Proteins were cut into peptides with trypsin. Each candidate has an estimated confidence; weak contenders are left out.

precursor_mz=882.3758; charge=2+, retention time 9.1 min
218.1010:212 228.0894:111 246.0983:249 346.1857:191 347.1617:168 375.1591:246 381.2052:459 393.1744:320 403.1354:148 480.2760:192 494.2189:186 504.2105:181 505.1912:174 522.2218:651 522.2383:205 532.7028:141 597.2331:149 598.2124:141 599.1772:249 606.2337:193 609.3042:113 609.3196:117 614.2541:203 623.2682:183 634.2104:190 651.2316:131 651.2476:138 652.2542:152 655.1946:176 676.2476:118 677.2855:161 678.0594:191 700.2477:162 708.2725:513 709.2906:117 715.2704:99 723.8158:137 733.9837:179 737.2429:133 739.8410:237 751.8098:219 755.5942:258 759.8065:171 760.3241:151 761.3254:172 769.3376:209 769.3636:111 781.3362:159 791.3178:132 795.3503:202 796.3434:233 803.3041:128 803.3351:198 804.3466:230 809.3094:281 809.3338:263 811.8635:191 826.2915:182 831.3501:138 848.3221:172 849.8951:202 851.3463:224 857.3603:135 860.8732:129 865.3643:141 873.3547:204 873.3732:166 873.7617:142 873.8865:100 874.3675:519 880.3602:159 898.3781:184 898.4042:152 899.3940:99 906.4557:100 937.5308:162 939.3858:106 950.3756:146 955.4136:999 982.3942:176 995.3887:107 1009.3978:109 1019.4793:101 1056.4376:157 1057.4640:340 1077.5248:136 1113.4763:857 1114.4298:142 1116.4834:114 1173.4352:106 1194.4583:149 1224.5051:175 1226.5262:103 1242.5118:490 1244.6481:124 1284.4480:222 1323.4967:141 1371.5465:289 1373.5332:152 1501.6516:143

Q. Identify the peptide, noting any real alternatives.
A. [Carbamidomethyl]-TSFEEGTGEC[Carbamidomethyl]EVFSK (high, 85%)

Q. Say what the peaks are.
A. 375.1591: b3-H2O, 381.2052: y3, 393.1744: b3, 480.2760: y4, 494.2189: a4, 504.2105: b4-H2O, 522.2218: b4, 609.3196: y5, 651.2476: b5, 677.2855: y12-H2O++, 708.2725: b6, 759.8065: y13++, 769.3636: y6, 781.3362: a7, 791.3178: b7-H2O, 803.3351: y14++, 809.3338: b7, 848.3221: b8-H2O, 873.3732: precursor-H2O++, 898.4042: y7, 955.4136: y8, 995.3887: b9, 1113.4763: y10, 1224.5051: y11-H2O, 1242.5118: y11, 1284.4480: b11, 1371.5465: y12

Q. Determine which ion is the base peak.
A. The annotation at m/z 955.4136 is y8, which stands for the last 8 residues (GECEVFSK), charge 1+.